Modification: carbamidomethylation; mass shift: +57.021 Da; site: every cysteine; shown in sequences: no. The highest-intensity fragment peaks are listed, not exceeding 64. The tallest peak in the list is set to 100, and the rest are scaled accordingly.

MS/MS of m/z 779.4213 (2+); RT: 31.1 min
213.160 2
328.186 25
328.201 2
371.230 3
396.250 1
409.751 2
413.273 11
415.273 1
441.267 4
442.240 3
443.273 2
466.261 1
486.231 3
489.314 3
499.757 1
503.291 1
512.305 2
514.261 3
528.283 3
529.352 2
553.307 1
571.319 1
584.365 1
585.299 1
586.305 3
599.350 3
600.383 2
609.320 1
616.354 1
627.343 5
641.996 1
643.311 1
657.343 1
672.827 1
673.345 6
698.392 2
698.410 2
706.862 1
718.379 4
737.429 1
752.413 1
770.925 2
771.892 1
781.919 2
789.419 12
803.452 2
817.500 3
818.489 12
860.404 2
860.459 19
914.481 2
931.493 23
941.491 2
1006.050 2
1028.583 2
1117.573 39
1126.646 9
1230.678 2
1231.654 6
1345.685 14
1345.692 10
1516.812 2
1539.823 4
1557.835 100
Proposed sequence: VIDIWAAANDRVSK
Reliability: 0.99
Formula: C69H112N20O21
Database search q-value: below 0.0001
Taxon: Escherichia coli
Measured neutral mass: 1556.828 Da
Stretches of unproven order: V1-I2, N9-D10, R11-K14
Peak annotations: b2 = 213.160, b3 = 328.186, a4 = 413.273, b4 = 441.267, internal DIWA = 486.231, y4 = 489.314, internal IDIW = 528.283, a5 = 599.350, b5 = 627.343, y12(2+) = 673.345, b6 = 698.392, y6 = 718.379, y7 = 789.419, y8 = 860.459, y9 = 931.493, y10 = 1117.573, y12 = 1345.685, precursor = 1557.835

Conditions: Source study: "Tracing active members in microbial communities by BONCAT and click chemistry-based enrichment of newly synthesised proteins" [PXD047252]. Organisms in this study: Saccharomyces cerevisiae and Escherichia coli str. K-12 substr. W3110. Digest: trypsin. MS instrument: Bruker Daltonics timsTOF series.